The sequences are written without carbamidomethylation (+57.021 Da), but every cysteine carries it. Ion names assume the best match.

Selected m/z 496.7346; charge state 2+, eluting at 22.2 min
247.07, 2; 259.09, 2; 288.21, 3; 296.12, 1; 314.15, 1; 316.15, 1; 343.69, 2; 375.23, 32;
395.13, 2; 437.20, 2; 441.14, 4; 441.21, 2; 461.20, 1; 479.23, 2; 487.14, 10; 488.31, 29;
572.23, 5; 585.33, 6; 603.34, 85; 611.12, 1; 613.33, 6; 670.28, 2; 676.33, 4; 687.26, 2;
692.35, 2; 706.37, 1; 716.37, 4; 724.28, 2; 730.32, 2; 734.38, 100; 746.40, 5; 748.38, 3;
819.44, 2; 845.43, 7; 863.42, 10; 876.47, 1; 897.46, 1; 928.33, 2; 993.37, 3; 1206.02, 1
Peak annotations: 734.38 = y6 | 603.34 = y5 | 375.23 = y3 | 488.31 = y4 | 863.42 = y7 | 487.14 = b4-H2O | 585.33 = y5-H2O | 716.37 = y6-H2O | 247.07 = internal MD | 687.26 = b6-H2O | 259.09 = b2 | 316.15 = internal DIS
Call: EEMDISIR (99%)
Mods: none
Intensity explained: 80%
Backbone bonds with an ion: 5 of 7
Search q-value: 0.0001
Measured neutral mass: 991.455 Da
Residues whose order the peaks leave open: S6-R8

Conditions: Sample from Periconia digitata. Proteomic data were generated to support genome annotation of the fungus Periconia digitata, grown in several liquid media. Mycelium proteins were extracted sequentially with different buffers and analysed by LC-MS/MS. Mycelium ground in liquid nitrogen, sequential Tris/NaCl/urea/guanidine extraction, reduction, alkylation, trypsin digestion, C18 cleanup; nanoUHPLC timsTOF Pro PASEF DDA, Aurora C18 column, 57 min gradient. Conditions of this sample: strain: Y3 (CNCM I-4278); material: mycelium. Digestion: trypsin. Spectra from timsTOF Pro.